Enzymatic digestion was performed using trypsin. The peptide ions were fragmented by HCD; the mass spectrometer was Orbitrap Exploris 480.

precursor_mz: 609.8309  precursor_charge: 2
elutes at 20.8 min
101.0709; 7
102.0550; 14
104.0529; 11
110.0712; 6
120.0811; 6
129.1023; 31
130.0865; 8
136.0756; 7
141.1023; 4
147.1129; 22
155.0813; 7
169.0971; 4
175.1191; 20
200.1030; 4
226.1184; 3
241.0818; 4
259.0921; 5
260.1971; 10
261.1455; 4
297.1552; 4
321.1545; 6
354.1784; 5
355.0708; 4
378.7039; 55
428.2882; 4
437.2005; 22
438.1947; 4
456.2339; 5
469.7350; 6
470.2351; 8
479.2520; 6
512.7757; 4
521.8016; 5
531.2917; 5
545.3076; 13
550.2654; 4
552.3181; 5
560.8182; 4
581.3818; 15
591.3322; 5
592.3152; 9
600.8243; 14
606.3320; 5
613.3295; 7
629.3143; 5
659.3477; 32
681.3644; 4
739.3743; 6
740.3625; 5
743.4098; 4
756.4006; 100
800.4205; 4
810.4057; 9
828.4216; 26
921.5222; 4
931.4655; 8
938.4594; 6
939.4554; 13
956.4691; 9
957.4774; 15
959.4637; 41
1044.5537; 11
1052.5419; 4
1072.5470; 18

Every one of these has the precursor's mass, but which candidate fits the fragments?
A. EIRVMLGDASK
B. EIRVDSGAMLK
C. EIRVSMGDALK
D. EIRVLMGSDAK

The answer is EIRVDSGAMLK, option B.

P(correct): 0.99
Identified fragments: 147.1129 y1, 260.1971 y2, 606.3320 y6, 545.3076 y10^2+, 613.3295 b5, 828.4216 b8, 959.4637 b9, 1072.5470 b10, 129.1023 y1-H2O, 130.0865 y1-NH3, 739.3743 b7-H2O, 740.3625 b7-NH3, 810.4057 b8-H2O, 102.0550 a1, 931.4655 a9, 1044.5537 a10, 600.8243 p-H2O^2+, 104.0529 immonium M
Probably mixed in: QAQKIEEEIPGAQVER [z=3] - 175.1191 y1, 200.1030 b2, 531.2917 y4, 659.3477 y6, 756.4006 y7, 956.4691 b8